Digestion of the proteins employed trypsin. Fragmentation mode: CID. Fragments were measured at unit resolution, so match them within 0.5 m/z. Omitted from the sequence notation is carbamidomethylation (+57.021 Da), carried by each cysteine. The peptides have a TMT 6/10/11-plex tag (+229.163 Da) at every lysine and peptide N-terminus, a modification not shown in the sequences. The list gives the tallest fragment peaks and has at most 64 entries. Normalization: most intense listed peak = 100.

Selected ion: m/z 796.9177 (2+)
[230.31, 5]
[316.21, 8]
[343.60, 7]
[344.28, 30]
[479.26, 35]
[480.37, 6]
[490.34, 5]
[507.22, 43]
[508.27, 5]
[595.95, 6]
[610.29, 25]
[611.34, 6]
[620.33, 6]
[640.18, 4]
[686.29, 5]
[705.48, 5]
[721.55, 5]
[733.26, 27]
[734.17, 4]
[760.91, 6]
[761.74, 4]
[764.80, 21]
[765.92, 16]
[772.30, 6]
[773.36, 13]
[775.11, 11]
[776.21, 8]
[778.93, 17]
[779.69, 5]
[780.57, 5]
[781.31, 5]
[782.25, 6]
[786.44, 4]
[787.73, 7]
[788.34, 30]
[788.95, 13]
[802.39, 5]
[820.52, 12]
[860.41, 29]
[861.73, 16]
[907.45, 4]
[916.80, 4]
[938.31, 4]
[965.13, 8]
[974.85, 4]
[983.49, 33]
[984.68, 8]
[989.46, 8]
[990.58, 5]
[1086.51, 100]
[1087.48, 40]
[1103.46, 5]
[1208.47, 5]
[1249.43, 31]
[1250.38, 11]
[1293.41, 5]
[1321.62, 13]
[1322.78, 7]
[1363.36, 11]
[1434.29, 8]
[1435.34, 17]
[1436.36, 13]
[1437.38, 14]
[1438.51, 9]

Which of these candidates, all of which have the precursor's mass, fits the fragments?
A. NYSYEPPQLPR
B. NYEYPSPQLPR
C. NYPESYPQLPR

C, that is, NYPESYPQLPR.

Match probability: 0.99
Peak identities:
316.21: a1
344.28: b1
479.26: a2
490.34: b2-NH3
507.22: b2
508.27: b2 M+1
610.29: y5
611.34: y5 M+1
705.48: a4
733.26: b4
734.17: b4 M+1
773.36: y6
802.39: b5-H2O
820.52: b5
860.41: y7
983.49: b6
984.68: b6 M+1
989.46: y8
990.58: y8 M+1
1086.51: y9
1087.48: y9 M+1
1208.47: b8
1249.43: y10
1250.38: y10 M+1
1321.62: b9
1322.78: b9 M+1